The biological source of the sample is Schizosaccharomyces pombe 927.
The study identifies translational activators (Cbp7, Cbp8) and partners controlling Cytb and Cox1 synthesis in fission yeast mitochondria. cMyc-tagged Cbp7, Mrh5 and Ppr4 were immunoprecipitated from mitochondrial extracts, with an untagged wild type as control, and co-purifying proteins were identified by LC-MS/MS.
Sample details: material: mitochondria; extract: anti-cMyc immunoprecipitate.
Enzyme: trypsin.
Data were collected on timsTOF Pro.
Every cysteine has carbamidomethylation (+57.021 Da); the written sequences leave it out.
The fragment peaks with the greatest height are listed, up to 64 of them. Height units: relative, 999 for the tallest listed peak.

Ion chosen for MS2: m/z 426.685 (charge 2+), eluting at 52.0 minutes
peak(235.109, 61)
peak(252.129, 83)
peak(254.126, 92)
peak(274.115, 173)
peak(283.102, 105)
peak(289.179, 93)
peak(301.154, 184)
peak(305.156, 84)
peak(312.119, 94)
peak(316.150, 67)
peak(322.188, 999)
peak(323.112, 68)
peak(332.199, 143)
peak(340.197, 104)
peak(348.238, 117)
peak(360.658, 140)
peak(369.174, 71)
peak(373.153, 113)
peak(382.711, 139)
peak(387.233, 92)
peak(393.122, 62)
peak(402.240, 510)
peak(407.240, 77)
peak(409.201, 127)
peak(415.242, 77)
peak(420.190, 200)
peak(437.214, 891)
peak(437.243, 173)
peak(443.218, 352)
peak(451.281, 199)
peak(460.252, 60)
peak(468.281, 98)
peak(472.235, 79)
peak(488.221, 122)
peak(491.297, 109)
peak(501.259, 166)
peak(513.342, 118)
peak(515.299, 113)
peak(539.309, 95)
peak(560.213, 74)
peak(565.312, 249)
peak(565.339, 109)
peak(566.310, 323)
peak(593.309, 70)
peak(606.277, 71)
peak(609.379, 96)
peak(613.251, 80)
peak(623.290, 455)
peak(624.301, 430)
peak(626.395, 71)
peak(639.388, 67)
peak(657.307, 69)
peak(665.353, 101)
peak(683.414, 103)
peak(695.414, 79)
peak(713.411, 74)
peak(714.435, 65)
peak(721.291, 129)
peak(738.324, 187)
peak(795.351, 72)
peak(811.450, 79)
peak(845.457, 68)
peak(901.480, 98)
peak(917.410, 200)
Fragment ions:
ion	m/z
y2	322.188
y3	437.214
y4	623.290
y3-NH3	420.190
y5	738.324
y5-H2O^2	360.658
y5-NH3	721.291
y2-NH3	305.156
y6	795.351
y4-NH3	606.277
Call: GGDWDFR (near certain)
Mods: none
Elemental formula: C38H49N11O12
Bond coverage: 5 of 6
Taxon: Schizosaccharomyces pombe
Residues the ladder does not order: F6-R7